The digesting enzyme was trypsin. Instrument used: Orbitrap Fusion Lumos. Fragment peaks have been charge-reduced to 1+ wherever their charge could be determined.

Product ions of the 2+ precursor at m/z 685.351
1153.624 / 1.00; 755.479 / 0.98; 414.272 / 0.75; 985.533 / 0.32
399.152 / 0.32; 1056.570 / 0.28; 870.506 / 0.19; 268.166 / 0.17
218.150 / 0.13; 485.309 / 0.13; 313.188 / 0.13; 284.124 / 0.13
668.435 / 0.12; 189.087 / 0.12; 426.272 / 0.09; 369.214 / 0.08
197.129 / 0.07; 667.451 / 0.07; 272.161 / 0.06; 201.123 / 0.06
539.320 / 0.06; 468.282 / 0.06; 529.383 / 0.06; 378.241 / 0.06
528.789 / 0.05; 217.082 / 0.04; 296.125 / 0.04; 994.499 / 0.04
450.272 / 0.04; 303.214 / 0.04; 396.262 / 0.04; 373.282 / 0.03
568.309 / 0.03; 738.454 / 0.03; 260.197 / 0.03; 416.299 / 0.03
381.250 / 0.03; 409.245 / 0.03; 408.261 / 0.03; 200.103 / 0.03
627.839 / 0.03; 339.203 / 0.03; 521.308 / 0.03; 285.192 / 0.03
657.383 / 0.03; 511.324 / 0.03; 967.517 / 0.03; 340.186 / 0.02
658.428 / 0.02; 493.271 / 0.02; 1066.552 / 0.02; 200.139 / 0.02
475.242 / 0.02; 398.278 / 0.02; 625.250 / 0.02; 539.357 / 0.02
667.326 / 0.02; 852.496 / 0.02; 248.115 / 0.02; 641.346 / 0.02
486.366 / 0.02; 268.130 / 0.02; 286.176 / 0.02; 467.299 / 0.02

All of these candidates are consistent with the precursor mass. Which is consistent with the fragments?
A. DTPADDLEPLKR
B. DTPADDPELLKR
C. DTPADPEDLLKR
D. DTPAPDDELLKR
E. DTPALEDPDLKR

B - DTPADDPELLKR.

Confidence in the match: near certain
Fragment matches: y2 +KR (303.214), y3 +L (416.299), y4 +L (529.383), y5 +E (658.428), y6 +P (755.479), y6++ (378.241), y7 +D (870.506), y8 +D (985.533), y8++ (493.271), y9 +A (1056.570), y9++ (528.789), y10 +P (1153.624), y11++ +T (627.839), b2 +DT (217.082), y6-NH3 (738.454), y7-H2O (852.496), y8-H2O (967.517), y10-H2O++ (568.309), b3-H2O (296.125), a2 (189.087), internal PAD (284.124), internal PEL (340.186), internal PADD (399.152), internal PADDPE (625.250)